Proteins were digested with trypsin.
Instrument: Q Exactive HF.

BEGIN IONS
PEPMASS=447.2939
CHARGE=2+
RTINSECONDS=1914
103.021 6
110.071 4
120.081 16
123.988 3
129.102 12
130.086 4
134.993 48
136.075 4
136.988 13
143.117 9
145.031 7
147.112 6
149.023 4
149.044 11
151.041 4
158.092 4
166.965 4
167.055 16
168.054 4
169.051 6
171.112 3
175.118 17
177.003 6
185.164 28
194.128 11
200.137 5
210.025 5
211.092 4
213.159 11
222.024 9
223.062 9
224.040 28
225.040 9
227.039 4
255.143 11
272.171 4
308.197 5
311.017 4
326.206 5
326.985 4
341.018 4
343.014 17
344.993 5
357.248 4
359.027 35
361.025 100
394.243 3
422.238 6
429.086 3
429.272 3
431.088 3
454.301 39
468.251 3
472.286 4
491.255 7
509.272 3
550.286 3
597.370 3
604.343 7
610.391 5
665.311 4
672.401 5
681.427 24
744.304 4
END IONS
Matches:
1. VLAGVPPIK, secure, 98%
Mods: none
Chemical formula: C43H76N10O10
Theoretical neutral mass: 892.5746 Da
Error: -1.5 ppm
Explained intensity: 20%
Bond coverage: 5 of 8
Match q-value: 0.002
Precursor neutral mass: 892.573 Da
Fragment matches: 129.102 y(1)-H2O, 130.086 y(1)-NH3, 147.112 y(1), 185.164 a(2), 213.159 b(2), 357.248 y(3), 454.301 y(4), 610.391 y(6), 681.427 y(7)